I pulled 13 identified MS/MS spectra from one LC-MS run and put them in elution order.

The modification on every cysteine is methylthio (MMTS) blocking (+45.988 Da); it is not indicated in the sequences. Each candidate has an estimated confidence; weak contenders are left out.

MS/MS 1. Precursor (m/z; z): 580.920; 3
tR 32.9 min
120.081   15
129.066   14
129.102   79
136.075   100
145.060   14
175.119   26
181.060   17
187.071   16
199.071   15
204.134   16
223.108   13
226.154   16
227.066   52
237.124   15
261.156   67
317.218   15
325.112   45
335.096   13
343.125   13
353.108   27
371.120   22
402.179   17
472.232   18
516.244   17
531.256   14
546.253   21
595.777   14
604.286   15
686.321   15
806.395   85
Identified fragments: {"129.102": "y(1)-H2O", "136.075": "immonium Y", "145.060": "internal GS", "199.071": "a(2)", "227.066": "b(2)", "261.156": "y(2)", "343.125": "a(4)", "353.108": "b(4)-H2O", "371.120": "b(4)", "402.179": "internal TYH", "472.232": "y(8)²⁺", "595.777": "y(10)-NH3²⁺", "604.286": "y(10)²⁺", "806.395": "y(7)"}
Interpretation: [Gln->pyro-Glu]-QDGSYTYHSTNKDNK
Posterior probability: 90%
Other candidates: nothing close
Modified residues: cyclisation to pyroglutamate on the N-terminus
Theoretical neutral mass: 1739.7387 Da
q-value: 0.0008
Protein: Actin-like protein ARP9 (ARP9, Q05123)
Order not shown by the fragments: Q1-D2, G3-S4, T6-Y7, S9-D13, N14-K15

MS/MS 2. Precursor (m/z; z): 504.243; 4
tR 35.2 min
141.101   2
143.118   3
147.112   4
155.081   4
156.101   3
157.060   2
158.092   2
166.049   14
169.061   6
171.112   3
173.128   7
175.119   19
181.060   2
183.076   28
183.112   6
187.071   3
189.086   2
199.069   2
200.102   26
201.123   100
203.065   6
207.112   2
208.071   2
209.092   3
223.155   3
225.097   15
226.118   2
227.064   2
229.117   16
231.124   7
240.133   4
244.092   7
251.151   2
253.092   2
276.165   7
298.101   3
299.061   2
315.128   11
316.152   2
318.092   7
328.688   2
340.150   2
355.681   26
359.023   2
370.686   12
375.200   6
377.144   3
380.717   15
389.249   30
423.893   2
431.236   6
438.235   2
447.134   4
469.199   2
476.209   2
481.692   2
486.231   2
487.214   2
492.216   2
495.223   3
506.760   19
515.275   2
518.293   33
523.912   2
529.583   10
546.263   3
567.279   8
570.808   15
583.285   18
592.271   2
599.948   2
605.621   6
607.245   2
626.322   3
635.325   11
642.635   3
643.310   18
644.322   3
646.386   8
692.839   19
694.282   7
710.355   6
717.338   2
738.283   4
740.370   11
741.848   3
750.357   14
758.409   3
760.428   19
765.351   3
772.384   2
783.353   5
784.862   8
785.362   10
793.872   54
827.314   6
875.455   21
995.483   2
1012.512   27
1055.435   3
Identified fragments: {"158.092": "y(1)-NH3", "173.128": "internal LS-CO", "175.119": "y(1)", "183.076": "b(2)-NH3", "183.112": "internal LS-H2O", "200.102": "b(2)", "201.123": "internal LS", "203.065": "internal SD", "225.097": "internal HD-CO", "229.117": "internal DL", "244.092": "internal QD", "253.092": "internal HD", "276.165": "y(2)", "298.101": "b(3)-NH3", "315.128": "b(3)", "316.152": "internal DLS", "318.092": "internal SDD", "380.717": "y(6)²⁺", "389.249": "y(3)", "423.893": "y(10)³⁺", "438.235": "y(7)²⁺", "447.134": "internal SDDE", "487.214": "internal DNKE", "506.760": "y(8)²⁺", "518.293": "y(4)", "529.583": "y(13)³⁺", "567.279": "y(14)³⁺", "570.808": "y(9)²⁺", "605.621": "y(15)³⁺", "626.322": "y(10)-H2O²⁺", "635.325": "y(10)²⁺", "646.386": "y(5)", "692.839": "y(11)²⁺", "741.848": "y(12)-NH3²⁺", "750.357": "y(12)²⁺", "760.428": "y(6)", "784.862": "y(13)-H2O²⁺", "785.362": "y(13)-NH3²⁺", "793.872": "y(13)²⁺", "875.455": "y(7)", "995.483": "y(8)-NH3", "1012.512": "y(8)"}
Interpretation: AQDLSDDEKHDNKELTR
Posterior probability: 99%
Other candidates: nothing close
Modified residues: none
Theoretical neutral mass: 2012.9399 Da
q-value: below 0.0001
Protein: RNA cytidine acetyltransferase (KRE33, P53914)
Order not shown by the fragments: A1-Q2

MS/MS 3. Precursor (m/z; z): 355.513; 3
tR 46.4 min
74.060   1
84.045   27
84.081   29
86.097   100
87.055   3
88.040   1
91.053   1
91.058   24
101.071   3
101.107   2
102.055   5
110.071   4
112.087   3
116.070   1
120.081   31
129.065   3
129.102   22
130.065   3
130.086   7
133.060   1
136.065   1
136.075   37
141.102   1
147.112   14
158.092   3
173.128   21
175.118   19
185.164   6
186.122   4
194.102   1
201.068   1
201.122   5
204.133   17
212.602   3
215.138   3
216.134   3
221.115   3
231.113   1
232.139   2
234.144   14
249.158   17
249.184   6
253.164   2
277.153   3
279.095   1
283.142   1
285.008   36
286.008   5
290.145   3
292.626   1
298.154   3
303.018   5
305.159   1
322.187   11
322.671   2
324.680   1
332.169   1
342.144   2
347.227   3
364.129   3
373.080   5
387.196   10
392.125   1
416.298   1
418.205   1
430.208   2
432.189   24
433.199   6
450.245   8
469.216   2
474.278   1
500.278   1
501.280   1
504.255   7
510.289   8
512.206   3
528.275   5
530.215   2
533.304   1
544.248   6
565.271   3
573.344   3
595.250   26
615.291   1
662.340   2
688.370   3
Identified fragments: {"84.045": "immonium Q-NH3", "84.081": "immonium K-NH3", "88.040": "immonium D", "101.071": "immonium Q", "101.107": "a(1)", "112.087": "immonium R-NH3", "120.081": "immonium F", "158.092": "b(2)²⁺", "175.118": "y(1)", "298.154": "b(2)-NH3", "305.159": "y(2)-NH3", "322.187": "y(2)", "430.208": "b(3)", "450.245": "y(3)", "469.216": "b(4)-H2O", "615.291": "b(5)"}
Interpretation: KWDGQQFR
Posterior probability: 90%
Other candidates: nothing close
Modified residues: none
Theoretical neutral mass: 1063.5199 Da
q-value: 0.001
Protein: ATP-dependent RNA helicase DOB1 (MTR4, P47047)
Order not shown by the fragments: K1-W2, G4-Q5

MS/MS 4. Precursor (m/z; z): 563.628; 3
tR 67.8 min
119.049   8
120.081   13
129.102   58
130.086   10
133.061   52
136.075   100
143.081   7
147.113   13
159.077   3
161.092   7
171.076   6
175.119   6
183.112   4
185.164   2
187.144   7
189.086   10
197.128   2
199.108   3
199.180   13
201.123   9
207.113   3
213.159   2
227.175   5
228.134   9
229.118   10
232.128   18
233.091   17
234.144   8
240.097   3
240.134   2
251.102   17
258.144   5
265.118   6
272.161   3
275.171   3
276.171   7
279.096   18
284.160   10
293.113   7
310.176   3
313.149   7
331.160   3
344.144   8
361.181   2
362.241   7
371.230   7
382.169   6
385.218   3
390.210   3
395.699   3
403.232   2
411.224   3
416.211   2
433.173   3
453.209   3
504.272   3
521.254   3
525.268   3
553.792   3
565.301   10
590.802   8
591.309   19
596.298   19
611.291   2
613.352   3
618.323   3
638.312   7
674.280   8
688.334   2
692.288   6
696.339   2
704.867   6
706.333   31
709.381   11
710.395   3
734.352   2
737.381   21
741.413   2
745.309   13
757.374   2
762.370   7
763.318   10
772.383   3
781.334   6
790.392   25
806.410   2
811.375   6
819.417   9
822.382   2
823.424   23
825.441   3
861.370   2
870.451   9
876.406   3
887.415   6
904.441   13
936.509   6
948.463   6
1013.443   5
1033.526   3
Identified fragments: {"129.102": "y(1)-H2O", "130.086": "y(1)-NH3", "147.113": "y(1)", "234.144": "b(4)-NH3²⁺", "258.144": "y(2)-NH3", "275.171": "y(2)", "371.230": "b(3)", "385.218": "y(3)-H2O", "403.232": "y(3)", "504.272": "y(4)", "591.309": "y(5)", "613.352": "b(5)", "688.334": "y(6)-H2O", "706.333": "y(6)", "741.413": "b(6)", "819.417": "y(7)", "870.451": "b(7)", "948.463": "y(8)"}
Interpretation: LKELEQELDSTQQK
Posterior probability: 90%
Other candidates: nothing close
Modified residues: none
Theoretical neutral mass: 1687.8628 Da
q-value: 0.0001
Protein: Intracellular protein transport protein USO1 (USO1, P25386)
Order not shown by the fragments: L1-E3, L4-E5

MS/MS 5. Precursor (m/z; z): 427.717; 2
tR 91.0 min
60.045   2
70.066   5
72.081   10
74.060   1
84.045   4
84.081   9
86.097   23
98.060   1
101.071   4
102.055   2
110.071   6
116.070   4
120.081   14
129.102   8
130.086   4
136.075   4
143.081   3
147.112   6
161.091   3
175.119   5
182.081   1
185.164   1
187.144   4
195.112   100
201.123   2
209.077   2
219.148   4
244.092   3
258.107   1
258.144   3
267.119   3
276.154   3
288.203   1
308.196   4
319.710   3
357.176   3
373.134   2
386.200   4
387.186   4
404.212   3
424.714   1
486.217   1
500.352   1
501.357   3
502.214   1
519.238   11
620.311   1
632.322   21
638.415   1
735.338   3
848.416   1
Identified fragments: {"60.045": "immonium S", "72.081": "immonium V", "74.060": "a(1)", "84.045": "immonium E-H2O", "84.081": "immonium K-NH3", "101.071": "immonium Q", "102.055": "immonium E", "129.102": "y(1)-H2O", "130.086": "y(1)-NH3", "136.075": "immonium Y", "147.112": "y(1)", "201.123": "b(2)", "258.144": "y(2)-H2O", "276.154": "y(2)", "386.200": "y(3)-H2O", "387.186": "y(3)-NH3", "404.212": "y(3)"}
Interpretation: TVYSQEK
Posterior probability: 90%
Other candidates: nothing close
Modified residues: none
Theoretical neutral mass: 853.4181 Da
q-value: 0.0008
Protein: tRNA (adenine(58)-N(1))-methyltransferase non-catalytic subunit TRM6 (GCD10, P41814)
Order not shown by the fragments: T1-V2, Y3-S4

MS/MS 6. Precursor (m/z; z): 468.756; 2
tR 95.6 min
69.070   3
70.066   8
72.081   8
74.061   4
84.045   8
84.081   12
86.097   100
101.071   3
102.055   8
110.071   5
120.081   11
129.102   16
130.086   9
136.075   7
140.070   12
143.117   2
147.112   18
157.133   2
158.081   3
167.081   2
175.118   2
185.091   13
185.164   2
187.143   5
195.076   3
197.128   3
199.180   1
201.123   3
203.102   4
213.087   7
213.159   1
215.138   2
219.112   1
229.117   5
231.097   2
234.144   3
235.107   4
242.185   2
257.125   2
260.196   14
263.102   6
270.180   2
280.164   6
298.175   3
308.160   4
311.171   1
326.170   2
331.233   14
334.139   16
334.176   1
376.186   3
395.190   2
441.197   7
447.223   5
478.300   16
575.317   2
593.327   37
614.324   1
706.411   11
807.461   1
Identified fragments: {"74.061": "immonium T", "84.045": "immonium E-H2O", "84.081": "immonium K-NH3", "86.097": "immonium L/I", "102.055": "a(1)", "120.081": "immonium F", "129.102": "y(1)-H2O", "130.086": "y(1)-NH3", "147.112": "y(1)", "187.143": "internal TI-CO", "197.128": "internal TI-H2O", "201.123": "internal ID-CO", "203.102": "a(2)", "213.087": "b(2)-H2O", "215.138": "internal TI", "219.112": "internal FA", "229.117": "internal ID", "231.097": "b(2)", "235.107": "internal DF-CO", "242.185": "y(2)-H2O", "260.196": "y(2)", "263.102": "internal DF", "326.170": "b(3)-H2O", "331.233": "y(3)", "334.139": "internal DFA", "376.186": "internal IDF", "441.197": "b(4)-H2O", "447.223": "internal IDFA", "478.300": "y(4)", "575.317": "y(5)-H2O", "593.327": "y(5)", "706.411": "y(6)", "807.461": "y(7)"}
Interpretation: ETIDFALK
Posterior probability: 99%
Other candidates: nothing close
Modified residues: none
Theoretical neutral mass: 935.4964 Da
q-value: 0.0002
Protein: ATP-dependent permease PDR12 (PDR12, Q02785)
Order not shown by the fragments: none

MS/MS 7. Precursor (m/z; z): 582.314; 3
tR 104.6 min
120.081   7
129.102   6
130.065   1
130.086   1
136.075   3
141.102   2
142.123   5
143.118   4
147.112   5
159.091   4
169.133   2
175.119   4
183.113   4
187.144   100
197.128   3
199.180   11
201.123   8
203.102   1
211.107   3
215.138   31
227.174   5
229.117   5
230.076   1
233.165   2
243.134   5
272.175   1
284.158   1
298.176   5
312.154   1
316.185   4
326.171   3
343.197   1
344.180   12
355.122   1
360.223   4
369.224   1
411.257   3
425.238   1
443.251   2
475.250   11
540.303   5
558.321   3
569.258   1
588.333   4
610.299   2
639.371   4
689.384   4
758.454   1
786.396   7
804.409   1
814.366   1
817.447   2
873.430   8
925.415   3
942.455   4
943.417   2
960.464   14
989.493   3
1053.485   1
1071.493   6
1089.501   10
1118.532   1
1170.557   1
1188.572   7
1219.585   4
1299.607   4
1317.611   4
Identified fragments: {"159.091": "immonium W", "175.119": "y(1)", "199.180": "a(2)", "227.174": "b(2)", "610.299": "y(11)²⁺", "817.447": "y(7)", "989.493": "y(9)", "1118.532": "y(10)", "1219.585": "y(11)"}
Interpretation: LILWTEGDSDNVVKR
Posterior probability: 90%
Other candidates: nothing close
Modified residues: none
Theoretical neutral mass: 1743.9155 Da
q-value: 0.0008
Protein: Nucleolar pre-ribosomal-associated protein 1 (URB1, P34241)
Order not shown by the fragments: L3-W4, G7-D8, S9-K14

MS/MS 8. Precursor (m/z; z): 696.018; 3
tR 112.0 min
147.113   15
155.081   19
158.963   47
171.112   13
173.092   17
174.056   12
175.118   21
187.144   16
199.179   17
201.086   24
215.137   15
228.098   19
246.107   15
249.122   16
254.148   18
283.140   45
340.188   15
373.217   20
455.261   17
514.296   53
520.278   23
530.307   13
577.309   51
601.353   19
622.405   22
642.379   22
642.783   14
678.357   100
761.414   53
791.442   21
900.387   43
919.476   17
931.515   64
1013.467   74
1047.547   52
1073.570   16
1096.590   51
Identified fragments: {"175.118": "y(1)", "283.140": "internal PGQ", "340.188": "internal ELP", "373.217": "y(3)", "520.278": "y(4)", "577.309": "y(5)", "678.357": "y(6)", "791.442": "y(7)", "900.387": "b(8)", "1013.467": "b(9)", "1073.570": "y(10)"}
Interpretation: YGADIHNELPGQITGFPTR
Posterior probability: 90%
Other candidates: nothing close
Modified residues: none
Theoretical neutral mass: 2085.0280 Da
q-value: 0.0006
Protein: Histone demethylase JHD2 (JHD2, P47156)
Order not shown by the fragments: Y1-E8, P10-Q12, P17-T18

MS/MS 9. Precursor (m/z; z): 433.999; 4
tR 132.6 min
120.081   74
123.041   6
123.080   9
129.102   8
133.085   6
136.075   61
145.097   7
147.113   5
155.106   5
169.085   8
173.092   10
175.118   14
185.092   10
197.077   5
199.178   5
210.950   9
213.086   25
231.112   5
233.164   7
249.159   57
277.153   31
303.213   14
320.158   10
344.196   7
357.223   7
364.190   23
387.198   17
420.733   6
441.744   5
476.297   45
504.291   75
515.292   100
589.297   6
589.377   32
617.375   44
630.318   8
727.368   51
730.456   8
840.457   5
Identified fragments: {"120.081": "immonium F", "129.102": "y(1)-H2O", "136.075": "immonium Y", "147.113": "y(1)", "185.092": "internal PD-CO", "213.086": "internal PD", "249.159": "internal LY-CO", "277.153": "internal LY", "303.213": "y(2)", "357.223": "b(3)", "364.190": "y(6)²⁺", "420.733": "y(7)²⁺", "476.297": "a(4)", "504.291": "b(4)", "515.292": "y(4)", "589.377": "a(5)", "617.375": "b(5)", "630.318": "y(5)", "727.368": "y(6)", "730.456": "b(6)", "840.457": "y(7)"}
Interpretation: RISFILYLPDPDRK
Posterior probability: 99%
Other candidates: nothing close
Modified residues: none
Theoretical neutral mass: 1731.9672 Da
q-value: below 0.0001
Protein: Prolyl 3,4-dihydroxylase TPA1 (TPA1, P40032)
Order not shown by the fragments: R1-S3, P11-D12

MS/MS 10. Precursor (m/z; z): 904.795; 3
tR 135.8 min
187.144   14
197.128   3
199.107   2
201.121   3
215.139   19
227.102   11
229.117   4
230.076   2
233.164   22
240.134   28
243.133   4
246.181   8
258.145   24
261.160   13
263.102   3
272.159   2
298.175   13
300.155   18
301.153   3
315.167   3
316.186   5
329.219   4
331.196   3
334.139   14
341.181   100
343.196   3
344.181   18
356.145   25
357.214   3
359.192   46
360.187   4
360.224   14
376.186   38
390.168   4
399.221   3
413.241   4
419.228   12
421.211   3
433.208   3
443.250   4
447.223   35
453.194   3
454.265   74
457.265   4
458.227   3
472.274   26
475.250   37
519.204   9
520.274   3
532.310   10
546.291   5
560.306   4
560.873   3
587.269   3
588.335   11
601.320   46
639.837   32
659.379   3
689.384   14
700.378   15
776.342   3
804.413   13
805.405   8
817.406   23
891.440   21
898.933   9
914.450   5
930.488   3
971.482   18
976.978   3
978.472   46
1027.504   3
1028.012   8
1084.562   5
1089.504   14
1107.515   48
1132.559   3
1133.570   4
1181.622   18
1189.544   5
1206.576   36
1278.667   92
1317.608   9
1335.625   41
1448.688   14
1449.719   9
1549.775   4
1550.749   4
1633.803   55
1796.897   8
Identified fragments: {"233.164": "a(2)", "240.134": "internal VTG-H2O", "258.145": "internal VTG", "261.160": "b(2)", "300.155": "internal DAI", "334.139": "internal FDA", "356.145": "internal PEE", "357.214": "internal VTGV", "376.186": "b(3)", "390.168": "internal YPE", "399.221": "internal DAIV", "419.228": "a(4)", "447.223": "b(4)", "453.194": "internal PEEP", "519.204": "internal YPEE", "532.310": "a(5)", "560.306": "b(5)", "639.837": "y(13)²⁺", "659.379": "b(6)", "817.406": "y(16)²⁺", "898.933": "y(17)²⁺", "914.450": "y(9)", "971.482": "y(10)", "976.978": "y(19)²⁺", "1027.504": "y(20)²⁺", "1028.012": "y(20)²⁺ M+1", "1084.562": "y(11)", "1181.622": "y(12)", "1278.667": "y(13)", "1633.803": "y(16)"}
Interpretation: LFDAIVTGVYPEEPPLGGGSSTSYKK
Posterior probability: 99%
Other candidates: nothing close
Modified residues: none
Theoretical neutral mass: 2711.3694 Da
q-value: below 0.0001
Protein: Post-transcriptional regulator MKT1 (MKT1, P40850)
Order not shown by the fragments: L1-F2, G8-V9, P11-E13, G18-K26

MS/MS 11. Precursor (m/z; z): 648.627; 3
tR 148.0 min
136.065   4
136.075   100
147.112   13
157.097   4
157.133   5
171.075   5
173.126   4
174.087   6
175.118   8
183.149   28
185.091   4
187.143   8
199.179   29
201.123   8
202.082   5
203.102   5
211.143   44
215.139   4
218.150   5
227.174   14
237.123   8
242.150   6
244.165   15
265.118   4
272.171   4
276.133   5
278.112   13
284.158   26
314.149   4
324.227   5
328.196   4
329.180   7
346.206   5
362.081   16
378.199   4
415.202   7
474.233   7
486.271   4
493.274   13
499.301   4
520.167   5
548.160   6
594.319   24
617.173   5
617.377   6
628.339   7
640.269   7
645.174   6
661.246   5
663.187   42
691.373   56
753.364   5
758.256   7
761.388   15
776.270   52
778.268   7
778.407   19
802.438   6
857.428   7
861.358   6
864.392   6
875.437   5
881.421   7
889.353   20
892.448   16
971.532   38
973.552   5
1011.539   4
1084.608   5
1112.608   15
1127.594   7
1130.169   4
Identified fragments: {"136.075": "immonium Y", "147.112": "y(1)", "157.097": "internal SP-CO", "174.087": "internal NS-CO", "183.149": "a(2)", "185.091": "internal SP", "201.123": "y(2)-NH3", "202.082": "internal NS", "211.143": "b(2)", "218.150": "y(2)", "276.133": "internal FQ", "278.112": "internal YN", "328.196": "y(3)-H2O", "329.180": "y(3)-NH3", "346.206": "y(3)", "362.081": "internal PCD", "474.233": "internal PTFQ", "493.274": "y(4)", "548.160": "internal PCDW", "594.319": "y(5)", "661.246": "b(5)", "663.187": "internal PCDWD", "691.373": "y(6)", "758.256": "b(6)-H2O", "776.270": "b(6)", "778.407": "y(7)", "861.358": "a(7)", "889.353": "b(7)", "892.448": "y(8)"}
Interpretation: IPCDWDIYNSPTFQAK
Posterior probability: 99%
Other candidates: nothing close
Modified residues: only the fixed ones
Theoretical neutral mass: 1942.8594 Da
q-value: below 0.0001
Protein: Uncharacterized endoplasmic reticulum membrane protein YJR015W (YJR015W, P47090)
Order not shown by the fragments: I1-P2, C3-W5

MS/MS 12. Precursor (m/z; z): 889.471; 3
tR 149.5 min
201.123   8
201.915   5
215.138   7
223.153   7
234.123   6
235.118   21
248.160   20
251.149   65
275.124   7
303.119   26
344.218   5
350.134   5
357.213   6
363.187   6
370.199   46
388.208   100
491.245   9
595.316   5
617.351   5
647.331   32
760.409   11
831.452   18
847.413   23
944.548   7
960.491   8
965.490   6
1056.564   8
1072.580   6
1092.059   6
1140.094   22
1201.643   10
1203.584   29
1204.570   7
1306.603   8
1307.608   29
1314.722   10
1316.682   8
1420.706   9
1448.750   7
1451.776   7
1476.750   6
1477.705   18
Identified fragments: {"201.123": "internal SI", "223.153": "a(2)", "235.118": "internal HP", "248.160": "y(2)", "251.149": "b(2)", "275.124": "internal HH", "363.187": "y(3)", "370.199": "b(3)-H2O", "388.208": "b(3)", "491.245": "y(4)", "647.331": "y(6)", "760.409": "y(7)", "831.452": "y(8)", "944.548": "y(9)", "1072.580": "y(10)", "1140.094": "y(21)²⁺", "1201.643": "y(11)", "1314.722": "y(12)", "1448.750": "b(13)-NH3", "1451.776": "y(13)"}
Interpretation: IHHPAPTSIFNHLEQLALGVQDTK
Posterior probability: 99%
Other candidates: nothing close
Modified residues: none
Theoretical neutral mass: 2665.3976 Da
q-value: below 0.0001
Protein: Clustered mitochondria protein 1 (CLU1, Q03690)
Order not shown by the fragments: I1-H2, P4-N11, G19-V20, T23-K24

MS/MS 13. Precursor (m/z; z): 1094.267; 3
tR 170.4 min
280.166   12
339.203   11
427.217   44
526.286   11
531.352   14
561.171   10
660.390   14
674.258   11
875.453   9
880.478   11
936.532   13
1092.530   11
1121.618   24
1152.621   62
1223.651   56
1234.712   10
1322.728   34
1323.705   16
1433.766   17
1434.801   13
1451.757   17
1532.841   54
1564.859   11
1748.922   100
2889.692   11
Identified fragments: {"339.203": "internal PIQ", "427.217": "internal PSLE", "526.286": "internal PSLEV", "531.352": "y(5)", "660.390": "y(6)", "936.532": "y(8)", "1152.621": "y(10)", "1223.651": "y(11)", "1322.728": "y(12)", "1433.766": "b(14)", "1451.757": "y(13)", "1532.841": "b(15)", "1564.859": "y(14)", "1748.922": "y(16)"}
Interpretation: SKGYPIQFLTIGAGVPSLEVASEYIETLGLK
Posterior probability: 90%
Other candidates: nothing close
Modified residues: none
Theoretical neutral mass: 3279.7642 Da
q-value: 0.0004
Protein: Fatty acid synthase subunit beta (FAS1, P07149)
Order not shown by the fragments: S1-G14, P16-S17, S22-E23, Y24-I25, T27-K31

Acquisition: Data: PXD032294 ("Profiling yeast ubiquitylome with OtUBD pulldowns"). The biological source of the sample is Saccharomyces cerevisiae. Sample conditions: material: whole cell lysate, affinity pulldown eluate; medium: YPD; time: mid-exponential phase. The sample was digested using trypsin. Acquisition instrument: Q Exactive.